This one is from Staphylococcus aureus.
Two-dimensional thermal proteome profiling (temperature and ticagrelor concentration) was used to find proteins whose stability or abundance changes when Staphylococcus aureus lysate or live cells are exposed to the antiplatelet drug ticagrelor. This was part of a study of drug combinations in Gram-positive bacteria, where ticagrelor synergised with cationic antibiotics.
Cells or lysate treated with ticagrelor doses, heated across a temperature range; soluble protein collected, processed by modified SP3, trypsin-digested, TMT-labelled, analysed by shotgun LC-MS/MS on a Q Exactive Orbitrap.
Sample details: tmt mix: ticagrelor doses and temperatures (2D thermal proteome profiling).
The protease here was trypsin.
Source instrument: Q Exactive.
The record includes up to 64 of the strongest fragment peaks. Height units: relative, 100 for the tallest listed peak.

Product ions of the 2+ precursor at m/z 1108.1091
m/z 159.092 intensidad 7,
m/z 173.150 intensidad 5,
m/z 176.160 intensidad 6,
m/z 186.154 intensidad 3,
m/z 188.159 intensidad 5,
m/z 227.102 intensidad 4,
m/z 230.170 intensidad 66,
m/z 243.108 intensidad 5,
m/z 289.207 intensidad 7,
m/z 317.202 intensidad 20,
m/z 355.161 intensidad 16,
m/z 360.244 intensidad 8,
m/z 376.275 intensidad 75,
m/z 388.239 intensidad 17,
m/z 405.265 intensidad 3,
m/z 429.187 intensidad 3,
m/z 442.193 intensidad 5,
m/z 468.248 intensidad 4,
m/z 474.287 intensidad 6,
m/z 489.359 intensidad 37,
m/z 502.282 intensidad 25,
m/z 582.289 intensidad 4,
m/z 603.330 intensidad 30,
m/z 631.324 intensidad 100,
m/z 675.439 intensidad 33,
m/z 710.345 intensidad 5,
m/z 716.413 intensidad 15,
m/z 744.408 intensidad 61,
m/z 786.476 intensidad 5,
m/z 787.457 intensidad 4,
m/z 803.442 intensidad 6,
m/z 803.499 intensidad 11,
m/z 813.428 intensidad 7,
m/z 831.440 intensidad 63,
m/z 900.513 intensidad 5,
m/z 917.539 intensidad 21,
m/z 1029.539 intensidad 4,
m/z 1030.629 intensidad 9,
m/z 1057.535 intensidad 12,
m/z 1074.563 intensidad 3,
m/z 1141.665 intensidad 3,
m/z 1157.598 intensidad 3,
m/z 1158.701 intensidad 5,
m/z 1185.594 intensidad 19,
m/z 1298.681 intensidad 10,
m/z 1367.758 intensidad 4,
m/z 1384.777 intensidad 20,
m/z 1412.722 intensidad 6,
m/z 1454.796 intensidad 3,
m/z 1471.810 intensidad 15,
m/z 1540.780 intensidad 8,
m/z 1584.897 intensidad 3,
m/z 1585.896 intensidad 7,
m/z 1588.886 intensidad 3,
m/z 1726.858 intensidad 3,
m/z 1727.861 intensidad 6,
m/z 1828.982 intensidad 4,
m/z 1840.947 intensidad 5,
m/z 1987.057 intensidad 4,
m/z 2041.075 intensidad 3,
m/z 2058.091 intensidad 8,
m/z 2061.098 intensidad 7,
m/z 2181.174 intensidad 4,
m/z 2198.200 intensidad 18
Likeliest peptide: [TMT6plex]-SANEISPEQINQWIK[TMT6plex]
Confidence in the match: confident, 99%
Modifications: a TMT 6/10/11-plex tag on the N-terminus and a TMT 6/10/11-plex tag on K15
Explained intensity: 89%
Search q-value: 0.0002
Protein match: RNA polymerase sigma factor (sigB, Q6XZ84)
Residues: 7-21
Organism: Staphylococcus aureus
Order not shown by the fragments: P7-E8
Peak labels:
631.324,b4+
376.275,y1+
230.170,whole tag
831.440,b6+
744.408,b5+
489.359,y2+
675.439,y3+
603.330,a4+
502.282,b3+
917.539,y5+
317.202,b1+
1384.777,y9+
1185.594,b9+
388.239,b2+
355.161,PEQ internal
716.413,a5+
1471.810,y10+
1057.535,b8+
803.499,y4+
1298.681,b10+
1030.629,y6+
360.244,a2+
1540.780,b12+
813.428,b6-H2O+
289.207,a1+
159.092,imm W
803.442,a6+
474.287,a3+
1412.722,b11+
1727.861,b13+ iso1
710.345,PEQINQ internal
243.108,NQ internal
442.193,SPEQ internal
900.513,y5-NH3+
786.476,y4-NH3+
468.248,PEQI internal
227.102,PE internal
1029.539,a8+
1367.758,y9-NH3+
582.289,PEQIN internal
1454.796,y10-NH3+
1157.598,a9+
1584.897,y11+
1726.858,b13+
1141.665,y7-NH3+
429.187,NQW internal